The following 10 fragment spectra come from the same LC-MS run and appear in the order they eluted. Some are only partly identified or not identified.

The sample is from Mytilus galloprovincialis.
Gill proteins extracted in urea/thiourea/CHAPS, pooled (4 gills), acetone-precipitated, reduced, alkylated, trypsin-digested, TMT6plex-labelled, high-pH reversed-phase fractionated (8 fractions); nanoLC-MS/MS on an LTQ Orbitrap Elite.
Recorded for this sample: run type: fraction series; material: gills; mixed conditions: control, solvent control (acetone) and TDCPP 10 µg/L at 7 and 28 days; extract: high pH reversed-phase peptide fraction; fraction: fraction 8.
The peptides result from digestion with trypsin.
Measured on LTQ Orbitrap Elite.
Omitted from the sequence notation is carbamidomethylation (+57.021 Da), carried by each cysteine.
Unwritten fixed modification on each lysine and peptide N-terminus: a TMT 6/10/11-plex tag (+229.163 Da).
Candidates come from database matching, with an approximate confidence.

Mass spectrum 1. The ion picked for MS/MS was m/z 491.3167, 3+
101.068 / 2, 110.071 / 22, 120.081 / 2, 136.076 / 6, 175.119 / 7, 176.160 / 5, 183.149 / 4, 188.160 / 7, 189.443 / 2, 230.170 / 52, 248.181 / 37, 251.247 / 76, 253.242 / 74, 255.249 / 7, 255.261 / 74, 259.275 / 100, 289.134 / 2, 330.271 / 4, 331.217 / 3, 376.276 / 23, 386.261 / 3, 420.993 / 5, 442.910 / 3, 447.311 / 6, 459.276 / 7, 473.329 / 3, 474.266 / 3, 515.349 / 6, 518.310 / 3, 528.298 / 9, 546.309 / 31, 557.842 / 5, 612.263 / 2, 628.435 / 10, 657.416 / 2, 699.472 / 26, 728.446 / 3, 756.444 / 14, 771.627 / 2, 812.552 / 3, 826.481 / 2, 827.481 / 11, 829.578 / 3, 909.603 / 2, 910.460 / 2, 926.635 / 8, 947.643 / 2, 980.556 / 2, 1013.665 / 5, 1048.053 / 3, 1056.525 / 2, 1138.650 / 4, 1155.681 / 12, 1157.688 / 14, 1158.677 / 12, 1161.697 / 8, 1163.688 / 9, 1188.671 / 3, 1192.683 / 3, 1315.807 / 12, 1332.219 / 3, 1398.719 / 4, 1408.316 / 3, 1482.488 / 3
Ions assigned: {"y1": 376.276, "y5": 829.578, "y6": 926.635, "y7": 1013.665, "b1": 331.217, "b2": 459.276, "b3": 546.309, "b5": 756.444, "b6": 827.481, "y2-NH3": 515.349, "y3-NH3": 628.435, "y4-NH3": 699.472, "y5-NH3": 812.552, "y6-NH3": 909.603, "b3-H2O": 528.298, "a3": 518.310, "a5": 728.446, "cleaved tag": 230.170}
Suggested sequence: TQSPIALRK 99%
Chemical formula: C60[13C]8H120N16[15N]2O17; Precursor neutral mass: 1470.928 Da

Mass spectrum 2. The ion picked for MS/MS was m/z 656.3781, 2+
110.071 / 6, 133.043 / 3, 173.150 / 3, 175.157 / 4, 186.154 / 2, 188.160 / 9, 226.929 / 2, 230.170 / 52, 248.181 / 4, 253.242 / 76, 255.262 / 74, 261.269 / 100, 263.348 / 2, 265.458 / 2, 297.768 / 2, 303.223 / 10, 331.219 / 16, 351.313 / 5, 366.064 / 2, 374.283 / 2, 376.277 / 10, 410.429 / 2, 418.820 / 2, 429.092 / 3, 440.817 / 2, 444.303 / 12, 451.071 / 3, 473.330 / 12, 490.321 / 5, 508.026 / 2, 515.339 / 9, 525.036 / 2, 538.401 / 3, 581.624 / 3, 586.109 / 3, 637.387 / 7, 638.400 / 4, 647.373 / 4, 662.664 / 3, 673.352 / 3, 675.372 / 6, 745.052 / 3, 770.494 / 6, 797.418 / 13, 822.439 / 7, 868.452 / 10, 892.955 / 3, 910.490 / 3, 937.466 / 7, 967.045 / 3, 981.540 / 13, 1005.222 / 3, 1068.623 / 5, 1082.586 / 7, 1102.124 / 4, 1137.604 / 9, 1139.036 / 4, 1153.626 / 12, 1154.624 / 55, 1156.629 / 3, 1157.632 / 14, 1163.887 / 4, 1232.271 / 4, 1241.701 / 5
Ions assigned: {"y1": 376.277, "y2": 490.321, "y3": 637.387, "y4": 797.418, "y5": 868.452, "y6": 981.540, "b1": 331.219, "b2": 444.303, "b3": 515.339, "b4": 675.372, "b5": 822.439, "a1": 303.223, "p-H2O²⁺": 647.373, "imm(C(cam))": 133.043, "cleaved tag": 230.170}
Suggested sequence: TLACFNK 99%
Chemical formula: C53[13C]8H100N12[15N]2O15S; Precursor neutral mass: 1310.742 Da

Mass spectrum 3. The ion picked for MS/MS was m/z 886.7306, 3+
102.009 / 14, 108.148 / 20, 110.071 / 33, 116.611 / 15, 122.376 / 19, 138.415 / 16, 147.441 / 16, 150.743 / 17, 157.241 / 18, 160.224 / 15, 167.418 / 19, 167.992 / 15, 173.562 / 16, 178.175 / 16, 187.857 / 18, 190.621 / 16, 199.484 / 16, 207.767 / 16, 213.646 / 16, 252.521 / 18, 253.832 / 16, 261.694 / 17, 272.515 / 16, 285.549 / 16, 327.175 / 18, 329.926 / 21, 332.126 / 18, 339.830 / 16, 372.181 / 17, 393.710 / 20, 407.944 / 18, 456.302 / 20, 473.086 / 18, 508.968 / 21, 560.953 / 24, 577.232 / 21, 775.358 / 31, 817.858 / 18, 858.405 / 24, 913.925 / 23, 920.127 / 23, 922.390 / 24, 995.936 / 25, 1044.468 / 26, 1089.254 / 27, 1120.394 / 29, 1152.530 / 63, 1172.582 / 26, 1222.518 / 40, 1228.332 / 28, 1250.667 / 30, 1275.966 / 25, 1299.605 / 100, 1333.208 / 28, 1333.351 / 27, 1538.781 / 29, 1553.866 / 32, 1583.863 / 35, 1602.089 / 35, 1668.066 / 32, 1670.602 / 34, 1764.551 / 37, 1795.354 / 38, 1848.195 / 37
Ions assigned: {"y10": 1152.530, "y11": 1299.605, "b5": 775.358, "b6": 922.390, "b8": 1222.518, "b7-CH4SO": 1044.468, "imm(H)": 110.071}
Suggested sequence: ACANEM(+15.99)WNHFNSVNNSFNTR 90%
Chemical formula: C109[13C]4H165N34[15N]O36S2; Precursor neutral mass: 2657.170 Da

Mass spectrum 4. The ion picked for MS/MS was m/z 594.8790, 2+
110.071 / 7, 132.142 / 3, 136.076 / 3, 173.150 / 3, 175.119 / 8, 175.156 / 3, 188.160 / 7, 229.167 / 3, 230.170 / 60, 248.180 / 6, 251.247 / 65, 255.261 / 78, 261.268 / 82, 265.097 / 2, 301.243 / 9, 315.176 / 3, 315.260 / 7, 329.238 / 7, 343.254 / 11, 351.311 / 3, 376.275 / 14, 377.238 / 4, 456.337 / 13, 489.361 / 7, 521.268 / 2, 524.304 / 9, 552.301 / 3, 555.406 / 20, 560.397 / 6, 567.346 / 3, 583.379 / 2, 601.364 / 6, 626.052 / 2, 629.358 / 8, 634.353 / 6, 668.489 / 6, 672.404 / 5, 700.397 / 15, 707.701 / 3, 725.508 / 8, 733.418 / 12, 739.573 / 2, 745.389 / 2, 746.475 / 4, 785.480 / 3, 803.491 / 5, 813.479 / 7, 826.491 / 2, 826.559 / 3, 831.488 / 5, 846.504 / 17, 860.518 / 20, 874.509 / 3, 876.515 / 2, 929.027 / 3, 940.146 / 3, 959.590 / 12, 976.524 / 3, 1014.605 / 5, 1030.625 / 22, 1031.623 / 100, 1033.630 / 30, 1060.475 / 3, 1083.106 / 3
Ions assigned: {"y1": 376.275, "y2": 489.361, "y3": 560.397, "y4": 746.475, "y5": 803.491, "y6": 860.518, "b1": 329.238, "b4": 629.358, "b5": 700.397, "b6": 813.479, "a1": 301.243, "a4": 601.364, "a5": 672.404, "a6": 785.480, "cleaved tag": 230.170}
Suggested sequence: VGGWALK 90%
Chemical formula: C51[13C]8H95N11[15N]2O12; Precursor neutral mass: 1187.743 Da

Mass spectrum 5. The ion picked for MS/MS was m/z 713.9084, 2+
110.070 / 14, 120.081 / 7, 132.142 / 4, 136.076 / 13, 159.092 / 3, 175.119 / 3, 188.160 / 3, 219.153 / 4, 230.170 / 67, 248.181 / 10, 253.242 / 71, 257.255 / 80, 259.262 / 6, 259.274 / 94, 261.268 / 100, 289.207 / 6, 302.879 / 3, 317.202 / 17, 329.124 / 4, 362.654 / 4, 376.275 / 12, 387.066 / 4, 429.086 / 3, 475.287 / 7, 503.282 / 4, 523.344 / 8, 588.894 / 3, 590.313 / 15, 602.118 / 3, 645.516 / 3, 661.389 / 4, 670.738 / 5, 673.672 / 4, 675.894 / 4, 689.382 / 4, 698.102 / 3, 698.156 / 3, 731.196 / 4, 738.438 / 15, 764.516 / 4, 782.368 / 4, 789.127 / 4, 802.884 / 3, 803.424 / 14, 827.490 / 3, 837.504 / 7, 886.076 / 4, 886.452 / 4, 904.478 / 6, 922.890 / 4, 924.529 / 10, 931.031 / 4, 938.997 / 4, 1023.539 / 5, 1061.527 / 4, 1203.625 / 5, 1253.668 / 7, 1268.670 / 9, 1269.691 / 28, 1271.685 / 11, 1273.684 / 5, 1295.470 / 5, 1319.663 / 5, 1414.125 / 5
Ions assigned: {"y1": 376.275, "y2": 523.344, "y4": 738.438, "y5": 837.504, "y6": 924.529, "b1": 317.202, "b2": 503.282, "b3": 590.313, "b4": 689.382, "b5": 803.424, "b6": 904.478, "a1": 289.207, "a2": 475.287, "a4": 661.389, "imm(F)": 120.081, "imm(W)": 159.092, "cleaved tag": 230.170}
Suggested sequence: SWSVNTFK 99%
Chemical formula: C61[13C]8H105N13[15N]2O17; Precursor neutral mass: 1425.802 Da

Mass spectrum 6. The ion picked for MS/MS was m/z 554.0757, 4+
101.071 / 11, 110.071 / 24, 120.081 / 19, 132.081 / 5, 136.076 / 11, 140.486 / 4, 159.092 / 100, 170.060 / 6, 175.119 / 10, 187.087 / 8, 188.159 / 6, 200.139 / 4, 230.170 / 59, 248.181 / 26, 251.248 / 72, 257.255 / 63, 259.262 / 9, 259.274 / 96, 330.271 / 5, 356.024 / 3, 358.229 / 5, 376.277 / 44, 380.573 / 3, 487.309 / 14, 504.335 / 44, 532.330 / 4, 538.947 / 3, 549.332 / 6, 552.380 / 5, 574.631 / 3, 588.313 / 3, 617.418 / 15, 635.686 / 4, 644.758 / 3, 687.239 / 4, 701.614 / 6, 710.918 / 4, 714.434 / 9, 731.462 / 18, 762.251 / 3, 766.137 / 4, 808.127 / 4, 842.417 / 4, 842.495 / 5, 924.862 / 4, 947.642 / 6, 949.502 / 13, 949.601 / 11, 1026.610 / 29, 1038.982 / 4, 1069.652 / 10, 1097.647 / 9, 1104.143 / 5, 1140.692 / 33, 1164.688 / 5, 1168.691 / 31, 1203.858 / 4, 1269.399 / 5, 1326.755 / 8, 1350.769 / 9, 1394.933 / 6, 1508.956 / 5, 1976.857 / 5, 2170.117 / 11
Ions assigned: {"y1": 376.277, "y2": 504.335, "y3": 617.418, "y4": 731.462, "b7": 1026.610, "b8": 1097.647, "b8²⁺": 549.332, "b9": 1168.691, "y2-NH3": 487.309, "y4-NH3": 714.434, "y5-NH3": 842.495, "a8": 1069.652, "a9": 1140.692, "imm(Q)": 101.071, "imm(W)": 159.092, "cleaved tag": 230.170}
Suggested sequence: RPLLTSEAAWQNLQK 99%
Chemical formula: C94[13C]8H167N25[15N]2O27; Precursor neutral mass: 2212.274 Da

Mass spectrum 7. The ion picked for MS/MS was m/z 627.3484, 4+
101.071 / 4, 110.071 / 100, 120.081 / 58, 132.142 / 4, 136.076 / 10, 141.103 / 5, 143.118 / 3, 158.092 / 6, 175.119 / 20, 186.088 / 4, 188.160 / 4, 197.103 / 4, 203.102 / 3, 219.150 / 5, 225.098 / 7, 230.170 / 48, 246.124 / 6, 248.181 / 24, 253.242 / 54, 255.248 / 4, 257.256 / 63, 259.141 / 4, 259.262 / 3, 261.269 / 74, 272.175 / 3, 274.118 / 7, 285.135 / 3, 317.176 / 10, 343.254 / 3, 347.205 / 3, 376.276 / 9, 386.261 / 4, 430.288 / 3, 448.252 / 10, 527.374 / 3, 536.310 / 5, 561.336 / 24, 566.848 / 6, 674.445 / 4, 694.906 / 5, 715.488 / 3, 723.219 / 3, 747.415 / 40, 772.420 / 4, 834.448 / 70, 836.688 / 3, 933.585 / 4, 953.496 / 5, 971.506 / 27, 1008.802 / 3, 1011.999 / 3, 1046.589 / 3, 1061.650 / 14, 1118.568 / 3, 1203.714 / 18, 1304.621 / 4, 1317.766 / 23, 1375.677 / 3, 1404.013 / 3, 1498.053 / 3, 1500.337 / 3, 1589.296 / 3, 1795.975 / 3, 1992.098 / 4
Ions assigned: {"y1": 175.119, "y3": 347.205, "y4": 448.252, "y5": 561.336, "y6": 747.415, "y7": 834.448, "y8": 971.506, "y9": 1118.568, "b2": 715.488, "b4": 933.585, "b5": 1061.650, "b6²⁺": 566.848, "b8": 1317.766, "b9²⁺": 694.906, "y1-NH3": 158.092, "y2-NH3": 259.141, "y8-H2O": 953.496, "int(AN)": 186.088, "int(HS-CO)": 197.103, "int(HS)": 225.098, "int(SW-CO)": 246.124, "int(SW)": 274.118, "int(FH)": 285.135, "imm(Q)": 101.071, "imm(H)": 110.071, "imm(F)": 120.081, "cleaved tag": 230.170}
Suggested sequence: KQFAQAANAFHSWLTATR 99%
Chemical formula: C109[13C]8H178N30[15N]2O29; Precursor neutral mass: 2505.364 Da

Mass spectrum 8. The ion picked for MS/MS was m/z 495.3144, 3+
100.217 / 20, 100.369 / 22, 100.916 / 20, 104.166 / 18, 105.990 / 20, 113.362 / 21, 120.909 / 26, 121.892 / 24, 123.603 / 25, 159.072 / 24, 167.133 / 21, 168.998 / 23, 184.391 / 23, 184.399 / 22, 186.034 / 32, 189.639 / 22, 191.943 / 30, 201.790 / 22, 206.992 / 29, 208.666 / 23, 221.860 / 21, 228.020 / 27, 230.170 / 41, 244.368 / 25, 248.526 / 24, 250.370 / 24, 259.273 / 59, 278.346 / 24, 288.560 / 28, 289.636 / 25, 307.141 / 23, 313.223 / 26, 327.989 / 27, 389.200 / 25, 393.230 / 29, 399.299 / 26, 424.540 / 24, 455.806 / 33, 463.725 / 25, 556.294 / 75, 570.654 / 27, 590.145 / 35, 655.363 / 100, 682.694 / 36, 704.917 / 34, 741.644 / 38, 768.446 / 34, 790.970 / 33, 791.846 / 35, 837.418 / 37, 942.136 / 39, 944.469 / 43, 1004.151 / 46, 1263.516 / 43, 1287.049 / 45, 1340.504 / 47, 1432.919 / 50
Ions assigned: {"b1": 393.230, "b2": 556.294, "b3": 655.363, "b4": 768.446, "cleaved tag": 230.170}
Suggested sequence: YYVIQVLK 80%
Precursor neutral mass: 1482.921 Da

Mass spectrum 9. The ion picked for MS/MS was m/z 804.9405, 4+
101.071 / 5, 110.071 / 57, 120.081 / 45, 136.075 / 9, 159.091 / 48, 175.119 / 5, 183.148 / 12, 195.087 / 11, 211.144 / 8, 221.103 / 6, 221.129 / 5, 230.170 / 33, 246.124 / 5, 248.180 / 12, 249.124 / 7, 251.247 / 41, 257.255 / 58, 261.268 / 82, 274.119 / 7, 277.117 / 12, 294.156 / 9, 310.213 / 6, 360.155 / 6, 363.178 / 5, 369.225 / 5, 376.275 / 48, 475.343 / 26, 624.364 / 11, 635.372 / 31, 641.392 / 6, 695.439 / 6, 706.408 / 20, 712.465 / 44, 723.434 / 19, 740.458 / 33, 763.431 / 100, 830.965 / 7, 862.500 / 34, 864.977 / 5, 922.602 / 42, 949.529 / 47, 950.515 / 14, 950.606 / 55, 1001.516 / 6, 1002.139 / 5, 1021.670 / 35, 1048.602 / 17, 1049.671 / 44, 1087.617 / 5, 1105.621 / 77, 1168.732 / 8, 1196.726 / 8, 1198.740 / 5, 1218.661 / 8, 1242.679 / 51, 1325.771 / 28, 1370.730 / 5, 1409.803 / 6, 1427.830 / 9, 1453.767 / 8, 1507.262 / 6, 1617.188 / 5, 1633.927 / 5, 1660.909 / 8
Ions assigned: {"y1": 376.275, "y2": 475.343, "y3": 635.372, "y4": 706.408, "y5": 763.431, "y6": 862.500, "y7": 949.529, "y8": 1048.602, "y9": 1105.621, "y10": 1242.679, "y11": 1370.730, "b4": 641.392, "b5": 740.458, "b8": 1049.671, "b9": 1196.726, "b10": 1325.771, "b13": 1660.909, "b13²⁺": 830.965, "y9-H2O": 1087.617, "b4-NH3": 624.364, "b5-NH3": 723.434, "b11-NH3": 1409.803, "b20-H2O²⁺": 1218.661, "a5": 712.465, "a8": 1021.670, "a9": 1168.732, "int(PL-CO)": 183.148, "int(HG)": 195.087, "int(PL)": 211.144, "int(TF-CO)": 221.129, "int(SW-CO)": 246.124, "int(TF)": 249.124, "int(SW)": 274.119, "int(FE)": 277.117, "int(HGV)": 294.156, "int(VPL)": 310.213, "imm(Q)": 101.071, "imm(H)": 110.071, "imm(F)": 120.081, "imm(W)": 159.091, "cleaved tag": 230.170}
Suggested sequence: RPTGVPLVFETFSWQHGVSVGACVK 99%
Chemical formula: C142[13C]8H232N36[15N]2O38S; Precursor neutral mass: 3215.733 Da

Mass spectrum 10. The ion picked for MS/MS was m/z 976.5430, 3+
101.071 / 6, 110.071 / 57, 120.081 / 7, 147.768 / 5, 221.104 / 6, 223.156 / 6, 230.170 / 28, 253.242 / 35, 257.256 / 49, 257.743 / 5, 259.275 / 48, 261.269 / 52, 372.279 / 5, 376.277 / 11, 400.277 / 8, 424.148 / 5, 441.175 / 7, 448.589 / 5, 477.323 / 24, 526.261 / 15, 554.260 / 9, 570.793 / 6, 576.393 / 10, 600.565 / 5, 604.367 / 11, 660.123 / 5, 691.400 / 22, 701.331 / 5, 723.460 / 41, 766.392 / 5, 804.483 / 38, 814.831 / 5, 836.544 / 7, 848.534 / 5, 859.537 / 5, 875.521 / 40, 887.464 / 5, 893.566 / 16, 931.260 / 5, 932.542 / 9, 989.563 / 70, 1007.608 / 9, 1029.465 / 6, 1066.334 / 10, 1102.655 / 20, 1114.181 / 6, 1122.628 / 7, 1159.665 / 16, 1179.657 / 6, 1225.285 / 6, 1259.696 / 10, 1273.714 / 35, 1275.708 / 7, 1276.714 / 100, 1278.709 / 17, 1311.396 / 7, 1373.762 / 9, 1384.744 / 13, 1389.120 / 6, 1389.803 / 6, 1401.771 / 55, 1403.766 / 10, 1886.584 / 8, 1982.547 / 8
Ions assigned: {"y1": 376.277, "y2": 477.323, "y3": 576.393, "y4": 723.460, "y5": 836.544, "y6": 893.566, "y7": 1007.608, "y8": 1122.628, "y9": 1179.657, "y10": 1276.714, "y11": 1389.803, "b2": 400.277, "b4": 604.367, "b5": 691.400, "b6": 804.483, "b7": 875.521, "b8": 932.542, "b9": 989.563, "b10": 1102.655, "b11": 1159.665, "b12": 1273.714, "b13": 1401.771, "y10-NH3": 1259.696, "b13-NH3": 1384.744, "a2": 372.279, "int(PGDNG)": 441.175, "int(PGDNGI)": 554.260, "imm(Q)": 101.071, "imm(H)": 110.071, "imm(F)": 120.081, "cleaved tag": 230.170}
Suggested sequence: GLGFSIAGGIGNQHIPGDNGIFVTK 99%
Chemical formula: C127[13C]8H213N33[15N]2O37; Precursor neutral mass: 2926.607 Da